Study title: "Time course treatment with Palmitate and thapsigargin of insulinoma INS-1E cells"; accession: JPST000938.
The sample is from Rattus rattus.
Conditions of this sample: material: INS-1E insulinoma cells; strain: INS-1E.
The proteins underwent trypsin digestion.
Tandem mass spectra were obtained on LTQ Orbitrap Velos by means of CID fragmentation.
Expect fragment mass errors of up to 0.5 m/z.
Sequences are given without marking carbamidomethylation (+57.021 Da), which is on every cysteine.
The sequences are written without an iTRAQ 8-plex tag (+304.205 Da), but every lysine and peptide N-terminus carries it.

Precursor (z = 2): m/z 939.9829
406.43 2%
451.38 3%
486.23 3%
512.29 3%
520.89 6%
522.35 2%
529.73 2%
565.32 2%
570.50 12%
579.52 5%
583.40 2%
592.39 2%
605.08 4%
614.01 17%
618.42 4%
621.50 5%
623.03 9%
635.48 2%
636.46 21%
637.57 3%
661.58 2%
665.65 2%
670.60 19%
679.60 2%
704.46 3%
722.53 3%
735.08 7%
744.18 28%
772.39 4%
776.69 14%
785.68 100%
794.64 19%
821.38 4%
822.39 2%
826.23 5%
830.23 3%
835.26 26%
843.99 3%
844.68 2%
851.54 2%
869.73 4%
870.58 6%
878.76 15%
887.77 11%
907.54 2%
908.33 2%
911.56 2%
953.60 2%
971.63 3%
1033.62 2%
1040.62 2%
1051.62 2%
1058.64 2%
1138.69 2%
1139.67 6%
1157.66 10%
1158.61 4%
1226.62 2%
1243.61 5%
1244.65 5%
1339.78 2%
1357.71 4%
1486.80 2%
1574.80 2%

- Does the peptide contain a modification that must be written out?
  No, none.

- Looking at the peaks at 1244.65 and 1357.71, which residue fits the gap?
  Gap 113.06: leucine or isoleucine (L/I), residue mass 113.08.

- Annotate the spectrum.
  522.35 is y5+, 570.50 is b8-H2O++, 618.42 is b3-H2O+, 623.03 is b9++, 636.46 is b3+, 637.57 is b3+ iso1, 670.60 is b10-H2O++, 704.46 is y7-H2O+, 722.53 is y7+, 744.18 is b11++, 785.68 is b12-H2O++, 794.64 is b12++, 821.38 is y8+, 822.39 is y8+ iso1, 835.26 is b13-H2O++, 870.58 is b5+, 878.76 is b14-H2O++, 887.77 is b14++, 953.60 is b6-H2O+, 971.63 is b6+, 1040.62 is b7-H2O+, 1058.64 is b7+, 1139.67 is b8-H2O+, 1157.66 is b8+, 1158.61 is b8+ iso1, 1243.61 is y12+, 1244.65 is b9+, 1339.78 is b10-H2O+, 1357.71 is b10+, 1486.80 is b11+

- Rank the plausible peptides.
  TTEPHTSVSIETVSS (confident)